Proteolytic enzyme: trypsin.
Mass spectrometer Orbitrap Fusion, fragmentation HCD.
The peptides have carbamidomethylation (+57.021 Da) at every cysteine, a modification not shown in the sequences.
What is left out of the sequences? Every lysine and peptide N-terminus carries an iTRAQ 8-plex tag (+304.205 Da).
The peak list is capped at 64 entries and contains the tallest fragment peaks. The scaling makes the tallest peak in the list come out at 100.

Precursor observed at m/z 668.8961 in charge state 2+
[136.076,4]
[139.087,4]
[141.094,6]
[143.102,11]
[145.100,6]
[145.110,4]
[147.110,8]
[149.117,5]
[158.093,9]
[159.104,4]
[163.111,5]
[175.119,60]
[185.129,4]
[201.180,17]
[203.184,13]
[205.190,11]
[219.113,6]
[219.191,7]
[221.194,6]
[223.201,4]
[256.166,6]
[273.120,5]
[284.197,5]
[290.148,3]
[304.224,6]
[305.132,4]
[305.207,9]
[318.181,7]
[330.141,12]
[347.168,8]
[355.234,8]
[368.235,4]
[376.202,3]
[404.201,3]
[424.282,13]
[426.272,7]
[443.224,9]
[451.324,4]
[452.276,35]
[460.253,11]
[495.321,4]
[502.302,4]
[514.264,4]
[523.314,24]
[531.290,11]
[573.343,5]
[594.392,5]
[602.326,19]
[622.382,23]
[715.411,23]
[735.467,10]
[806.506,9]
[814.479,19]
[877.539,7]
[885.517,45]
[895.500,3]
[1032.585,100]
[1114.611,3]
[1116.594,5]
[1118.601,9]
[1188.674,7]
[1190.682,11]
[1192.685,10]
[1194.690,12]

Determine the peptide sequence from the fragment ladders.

The precursor at m/z 668.8961 with charge 2+ has a neutral mass of 1335.778 Da.

y series | from C-terminus | start H2O + H+ (19.018):
y1 175.119: +156.101 = R
y2 290.148: +115.029 = D
y3 347.168: +57.020 = G
y4 460.253: +113.085 = L/I
y5 531.290: +71.037 = A
y6 602.326: +71.036 = A
y7 715.411: +113.085 = L/I
y8 814.479: +99.068 = V
y9 885.517: +71.038 = A
Mass difference, last y ion to MH+: 451.27 = F with the terminal +304.21

b ions read from the N-terminal end; the starting point is a proton (1.007):
b1 452.276: +451.269 = F with the terminal +304.21
b2 523.314: +71.038 = A
b3 622.382: +99.068 = V
b4 735.467: +113.085 = L/I
b5 806.506: +71.039 = A
b6 877.539: +71.033 = A

Sequence matched: FAVIAAIGDR (theoretical mass 1335.782 Da). These steps cannot tell L from I.

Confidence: 0.99
Peaks accounted for: y(1) 175.12; y(2) 290.15; y(3) 347.17; y(4) 460.25; y(5) 531.29; y(6) 602.33; y(7) 715.41; y(8) 814.48; y(9) 885.52; b(1) 452.28; b(2) 523.31; b(3) 622.38; b(4) 735.47; b(5) 806.51; b(6) 877.54; y(1)-17 158.09; y(2)-17 273.12; y(3)-17 330.14; y(4)-17 443.22; y(5)-17 514.26; a(1) 424.28; a(2) 495.32; a(3) 594.39; int(IA) 185.13; int(IAA) 256.17; int(AVI) 284.20; int(AVIA) 355.23